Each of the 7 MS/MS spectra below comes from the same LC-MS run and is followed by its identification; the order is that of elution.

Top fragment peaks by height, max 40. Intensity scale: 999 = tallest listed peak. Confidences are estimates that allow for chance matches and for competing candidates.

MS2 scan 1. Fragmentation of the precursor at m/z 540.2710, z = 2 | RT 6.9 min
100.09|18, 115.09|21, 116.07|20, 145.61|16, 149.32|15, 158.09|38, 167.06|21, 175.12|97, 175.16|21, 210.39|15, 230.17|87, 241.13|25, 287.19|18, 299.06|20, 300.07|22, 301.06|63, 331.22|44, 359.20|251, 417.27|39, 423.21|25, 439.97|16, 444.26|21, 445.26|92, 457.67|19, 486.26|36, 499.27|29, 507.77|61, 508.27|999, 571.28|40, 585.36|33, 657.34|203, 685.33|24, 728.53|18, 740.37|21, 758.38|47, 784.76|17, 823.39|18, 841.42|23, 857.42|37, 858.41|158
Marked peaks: y1 = 175.12 | y3 = 423.21 | b1 = 331.22 | b2 = 445.26 | b4 = 657.34 | b5 = 758.38 | y1-NH3 = 158.09 | y3-CH4SO = 359.20 | y5-CH4SO = 571.28 | y6-CH4SO = 685.33 | b5-H2O = 740.37 | a2 = 417.27 | precursor-CH4SO^2 = 508.27 | whole tag = 230.17
Sequence: [TMT6plex]-TNPDTM[Oxidation]R [98%]
Modified residues: a TMT 6/10/11-plex tag on the N-terminus and oxidation on M6
Intensity explained: 72%
Cleavages seen: 5 of 6
Residues the ladder does not order: P3-D4

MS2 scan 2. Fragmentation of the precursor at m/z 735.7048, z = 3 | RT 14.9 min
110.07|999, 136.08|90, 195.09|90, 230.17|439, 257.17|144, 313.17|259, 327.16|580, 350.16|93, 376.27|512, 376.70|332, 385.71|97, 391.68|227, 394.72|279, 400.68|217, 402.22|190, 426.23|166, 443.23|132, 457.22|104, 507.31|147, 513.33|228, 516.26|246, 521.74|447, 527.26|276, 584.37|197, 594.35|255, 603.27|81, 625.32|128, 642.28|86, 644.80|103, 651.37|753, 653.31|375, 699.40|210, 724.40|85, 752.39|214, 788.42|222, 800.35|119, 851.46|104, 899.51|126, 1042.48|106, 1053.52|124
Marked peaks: y1 = 376.27 | y2 = 513.33 | y2^2 = 257.17 | y3 = 584.37 | y4 = 699.40 | y6 = 899.51 | b2 = 527.26 | b3 = 642.28 | b4^2 = 350.16 | b5 = 800.35 | b5^2 = 400.68 | b6^2 = 457.22 | b7 = 1042.48 | b7^2 = 521.74 | b8^2 = 603.27 | b5-H2O^2 = 391.68 | b9-H2O^2 = 644.80 | immonium H = 110.07 | immonium Y = 136.08 | whole tag = 230.17
Sequence: [TMT6plex]-C[Carbamidomethyl]HDGTIEYTSIDAHK[TMT6plex] [99%]
Modified residues: a TMT 6/10/11-plex tag on the N-terminus, carbamidomethylation on C1 and a TMT 6/10/11-plex tag on K15
Intensity explained: 50%
Cleavages seen: 12 of 14
Residues the ladder does not order: C1-H2, S10-I11

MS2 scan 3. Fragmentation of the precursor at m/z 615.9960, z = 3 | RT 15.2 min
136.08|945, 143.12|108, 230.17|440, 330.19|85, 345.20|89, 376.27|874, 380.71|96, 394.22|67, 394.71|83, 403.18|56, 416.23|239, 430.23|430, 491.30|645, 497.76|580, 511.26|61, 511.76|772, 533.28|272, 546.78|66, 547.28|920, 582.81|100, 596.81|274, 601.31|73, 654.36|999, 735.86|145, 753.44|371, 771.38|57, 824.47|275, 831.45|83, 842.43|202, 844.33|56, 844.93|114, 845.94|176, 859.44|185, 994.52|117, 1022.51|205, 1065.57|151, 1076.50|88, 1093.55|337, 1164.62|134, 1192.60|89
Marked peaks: y1 = 376.27 | y2 = 491.30 | y3 = 654.36 | y4 = 753.44 | y5 = 824.47 | b1 = 345.20 | b5^2 = 394.71 | b6 = 859.44 | b6^2 = 430.23 | b7 = 1022.51 | b7^2 = 511.76 | b8 = 1093.55 | b8^2 = 547.28 | b9^2 = 596.81 | b11^2 = 735.86 | b5-NH3 = 771.38 | b6-NH3 = 842.43 | a6 = 831.45 | a7 = 994.52 | immonium Y = 136.08 | whole tag = 230.17
Sequence: [TMT6plex]-DRGETAYAVYDK[TMT6plex] [98%]
Modified residues: a TMT 6/10/11-plex tag on the N-terminus and a TMT 6/10/11-plex tag on K12
Intensity explained: 76%
Cleavages seen: 8 of 11
Residues the ladder does not order: R2-T5

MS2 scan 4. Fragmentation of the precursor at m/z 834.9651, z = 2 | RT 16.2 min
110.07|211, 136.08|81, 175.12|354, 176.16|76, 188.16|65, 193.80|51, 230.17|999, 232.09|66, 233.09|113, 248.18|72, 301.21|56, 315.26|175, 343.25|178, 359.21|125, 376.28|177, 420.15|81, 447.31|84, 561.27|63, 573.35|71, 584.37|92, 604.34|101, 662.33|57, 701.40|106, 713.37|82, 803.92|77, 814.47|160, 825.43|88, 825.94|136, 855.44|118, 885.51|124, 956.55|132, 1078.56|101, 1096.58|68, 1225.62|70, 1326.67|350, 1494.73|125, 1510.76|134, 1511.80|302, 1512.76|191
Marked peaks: y1 = 175.12 | y6 = 713.37 | y8 = 855.44 | y10 = 1096.58 | y11 = 1225.62 | y12 = 1326.67 | b1 = 343.25 | b3 = 573.35 | b4 = 701.40 | b6 = 885.51 | b7 = 956.55 | b9^2 = 604.34 | y10-H2O = 1078.56 | a1 = 315.26 | immonium H = 110.07 | whole tag = 230.17
Sequence: [TMT6plex]-ITEQLAAHNSSLR [99%]
Modified residues: a TMT 6/10/11-plex tag on the N-terminus
Intensity explained: 57%
Cleavages seen: 9 of 12
Residues the ladder does not order: H8-N9, S10-L12

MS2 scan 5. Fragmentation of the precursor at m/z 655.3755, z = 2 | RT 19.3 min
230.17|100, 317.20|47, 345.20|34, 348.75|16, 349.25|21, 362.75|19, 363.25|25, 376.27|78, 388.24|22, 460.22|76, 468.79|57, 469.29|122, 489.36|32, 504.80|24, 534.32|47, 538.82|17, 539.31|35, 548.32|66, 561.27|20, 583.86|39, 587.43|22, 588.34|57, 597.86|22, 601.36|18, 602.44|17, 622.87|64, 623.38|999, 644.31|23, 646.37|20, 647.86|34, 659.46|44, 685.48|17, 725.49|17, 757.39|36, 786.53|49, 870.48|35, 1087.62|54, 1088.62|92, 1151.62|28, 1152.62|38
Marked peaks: y1 = 376.27 | y2 = 489.36 | y3 = 602.44 | b1 = 345.20 | b2 = 460.22 | b3 = 561.27 | y4-CH4SO = 685.48 | y5-CH4SO = 786.53 | b4-CH4SO = 644.31 | b5-CH4SO = 757.39 | b6-CH4SO = 870.48 | a1 = 317.20 | precursor-CH4SO^2 = 623.38 | precursor-H2O^2 = 646.37 | whole tag = 230.17
Sequence: [TMT6plex]-DDTM[Oxidation]LLK[TMT6plex] [90%]
Modified residues: a TMT 6/10/11-plex tag on the N-terminus, oxidation on M4 and a TMT 6/10/11-plex tag on K7
Intensity explained: 61%
Cleavages seen: 6 of 6
Residues the ladder does not order: none

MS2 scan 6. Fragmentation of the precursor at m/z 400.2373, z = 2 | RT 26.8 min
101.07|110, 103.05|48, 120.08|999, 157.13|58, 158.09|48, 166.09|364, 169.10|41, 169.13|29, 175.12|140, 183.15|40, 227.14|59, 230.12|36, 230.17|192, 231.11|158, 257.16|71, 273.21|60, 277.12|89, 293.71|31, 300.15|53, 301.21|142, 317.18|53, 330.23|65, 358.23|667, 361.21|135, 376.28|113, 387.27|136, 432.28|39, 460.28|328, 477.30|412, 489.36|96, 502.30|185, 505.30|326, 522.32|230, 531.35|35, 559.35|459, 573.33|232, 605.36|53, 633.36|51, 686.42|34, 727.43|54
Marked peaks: y1 = 175.12 | y3 = 387.27 | y4 = 502.30 | y5 = 573.33 | y6 = 686.42 | b2 = 227.14 | y1-NH3 = 158.09 | y2-NH3 = 257.16
Sequence: [Acetyl]-ALADIVR [90%]
Modified residues: acetylation on the N-terminus
Intensity explained: 14%
Cleavages seen: 5 of 6
Residues the ladder does not order: I5-V6

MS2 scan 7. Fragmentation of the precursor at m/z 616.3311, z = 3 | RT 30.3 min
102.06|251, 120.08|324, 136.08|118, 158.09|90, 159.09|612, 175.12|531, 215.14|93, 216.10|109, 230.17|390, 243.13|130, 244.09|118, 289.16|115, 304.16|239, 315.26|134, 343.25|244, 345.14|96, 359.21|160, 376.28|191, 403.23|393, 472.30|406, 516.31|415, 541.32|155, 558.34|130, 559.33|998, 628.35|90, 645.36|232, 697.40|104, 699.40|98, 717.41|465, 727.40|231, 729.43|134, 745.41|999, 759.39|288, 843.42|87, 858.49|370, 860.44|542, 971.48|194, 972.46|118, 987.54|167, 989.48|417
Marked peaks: y1 = 175.12 | y2 = 304.16 | y3 = 403.23 | y4 = 516.31 | y5 = 645.36 | y6 = 759.39 | y7 = 860.44 | y8 = 989.48 | b1 = 343.25 | b2 = 472.30 | b3 = 559.33 | b4 = 745.41 | b5 = 858.49 | b6 = 987.54 | y1-NH3 = 158.09 | y7-NH3 = 843.42 | y8-H2O = 971.48 | y8-NH3 = 972.46 | b3-H2O = 541.32 | b4-H2O = 727.40 | a1 = 315.26 | a4 = 717.41 | int. LE-CO = 215.14 | int. TN = 216.10 | int. LE = 243.13 | int. NE = 244.09 | int. ETN = 345.14 | immonium E = 102.06 | immonium W = 159.09 | whole tag = 230.17
Sequence: [TMT6plex]-IESWLETNELVER [99%]
Modified residues: a TMT 6/10/11-plex tag on the N-terminus
Intensity explained: 87%
Cleavages seen: 12 of 12
Residues the ladder does not order: none

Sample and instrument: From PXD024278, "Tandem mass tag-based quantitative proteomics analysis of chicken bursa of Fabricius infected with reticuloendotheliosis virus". Organism(s): Gallus gallus. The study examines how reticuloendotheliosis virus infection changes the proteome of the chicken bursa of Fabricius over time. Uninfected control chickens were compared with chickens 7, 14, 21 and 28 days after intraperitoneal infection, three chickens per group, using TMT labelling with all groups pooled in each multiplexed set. Recorded for this sample: strain: specific-pathogen-free chicken; material: bursa of Fabricius; fraction: 5. Peptides were generated by digestion with trypsin. Setup: Q Exactive Plus, HCD.